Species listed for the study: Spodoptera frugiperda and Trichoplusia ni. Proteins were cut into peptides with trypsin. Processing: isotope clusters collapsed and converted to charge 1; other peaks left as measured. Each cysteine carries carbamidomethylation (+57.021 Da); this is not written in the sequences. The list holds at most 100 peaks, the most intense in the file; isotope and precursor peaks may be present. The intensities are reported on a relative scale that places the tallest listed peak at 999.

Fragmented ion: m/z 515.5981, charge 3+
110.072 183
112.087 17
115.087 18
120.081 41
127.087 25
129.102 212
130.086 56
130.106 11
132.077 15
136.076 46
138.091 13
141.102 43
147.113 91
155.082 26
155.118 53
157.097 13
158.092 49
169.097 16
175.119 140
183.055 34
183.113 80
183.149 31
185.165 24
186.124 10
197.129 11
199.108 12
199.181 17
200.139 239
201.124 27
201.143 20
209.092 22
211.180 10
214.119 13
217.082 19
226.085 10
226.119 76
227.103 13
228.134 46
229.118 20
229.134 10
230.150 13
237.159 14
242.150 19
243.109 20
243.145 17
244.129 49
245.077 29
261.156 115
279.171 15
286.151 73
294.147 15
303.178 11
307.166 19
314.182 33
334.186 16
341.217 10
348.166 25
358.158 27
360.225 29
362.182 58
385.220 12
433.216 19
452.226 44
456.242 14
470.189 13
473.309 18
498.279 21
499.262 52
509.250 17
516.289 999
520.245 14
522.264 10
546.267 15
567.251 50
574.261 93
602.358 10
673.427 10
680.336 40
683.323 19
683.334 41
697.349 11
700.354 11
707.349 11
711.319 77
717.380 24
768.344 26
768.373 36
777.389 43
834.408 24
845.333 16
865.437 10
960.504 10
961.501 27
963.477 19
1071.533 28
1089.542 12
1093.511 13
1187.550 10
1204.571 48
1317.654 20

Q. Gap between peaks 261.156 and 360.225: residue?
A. A residue mass of 99.068, that of valine (V), matches the observed gap of 99.069.

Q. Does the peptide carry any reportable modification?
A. No, there is none to report.

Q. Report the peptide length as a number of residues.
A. Its length is 13 residues.

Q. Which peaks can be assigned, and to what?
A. 147.11: y1 +K; 261.16: y2 +N; 360.23: y3 +V; 473.31: y4 +L; 237.16: y4++; 602.36: y5 +E; 717.38: y6 +D; 960.50: y8 +DK; 1089.54: y9 +E; 1204.57: y10 +D; 1317.65: y11 +L; 228.13: b2 +NL; 341.22: b3 +L; 456.24: b4 +D; 129.10: y1-H2O; 130.09: y1-NH3; 243.15: y2-H2O; 244.13: y2-NH3; 700.35: y6-NH3; 1071.53: y9-H2O; 1187.55: y10-NH3; 200.14: a2; 358.16: int. LDE; 130.11: y1-H2O M+1; 201.14: a2 M+1

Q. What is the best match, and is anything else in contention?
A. {"NLLDEDKDELVNK": "98%"}

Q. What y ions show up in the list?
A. y1, y2, y3, y4, y5, y6, y8, y9, y10 and y11.

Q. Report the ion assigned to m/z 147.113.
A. The signal at m/z 147.113 is annotated y1: the last residue (K), charge 1+.

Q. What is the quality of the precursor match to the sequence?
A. The calculated m/z equals 515.5983; accordingly, the error equals -0.3 ppm.